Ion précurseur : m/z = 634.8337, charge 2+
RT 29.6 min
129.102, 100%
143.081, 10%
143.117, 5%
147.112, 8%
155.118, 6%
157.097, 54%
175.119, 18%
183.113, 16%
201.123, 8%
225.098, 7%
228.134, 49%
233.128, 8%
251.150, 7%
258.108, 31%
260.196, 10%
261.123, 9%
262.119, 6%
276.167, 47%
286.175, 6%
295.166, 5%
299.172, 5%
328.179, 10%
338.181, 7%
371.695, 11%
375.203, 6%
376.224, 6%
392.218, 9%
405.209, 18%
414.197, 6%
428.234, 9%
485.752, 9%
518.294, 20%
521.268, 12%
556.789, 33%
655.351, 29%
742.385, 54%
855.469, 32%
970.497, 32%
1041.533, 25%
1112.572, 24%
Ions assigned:
y1+: 175.12
y2+: 276.17
y3+: 405.21
y4+: 518.29
y5+: 655.35
y6+: 742.39
y6++: 371.70
y7+: 855.47
y7++: 428.23
y8+: 970.50
y8++: 485.75
y9+: 1041.53
y9++: 521.27
y10+: 1112.57
y10++: 556.79
b2+: 157.10
b3+: 228.13
b4+: 299.17
b5+: 414.20
a2+: 129.10
internal AA: 143.08
internal LS-H2O: 183.11
internal LS: 201.12
internal SH: 225.10
internal HI: 251.15
internal AAD: 258.11
internal LSH: 338.18
Possible peptides: {"GVAADLSHIETR": "99%"}
Modifications: none
Molecular formula: C53H89N17O19
Intensity explained: 88%
Bond coverage: 10 of 11
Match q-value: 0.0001
Protein match: Malate dehydrogenase, mitochondrial (Mdh2, P08249)
Position in protein: 63-74
Organism: Mus musculus
Observed mass: 1267.653 Da

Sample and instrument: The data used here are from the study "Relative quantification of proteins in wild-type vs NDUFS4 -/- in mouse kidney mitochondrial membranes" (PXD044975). The sample material stems from Mus musculus. The digesting enzyme was trypsin. For these measurements the instrument was Q Exactive HF and fragmentation was done by HCD.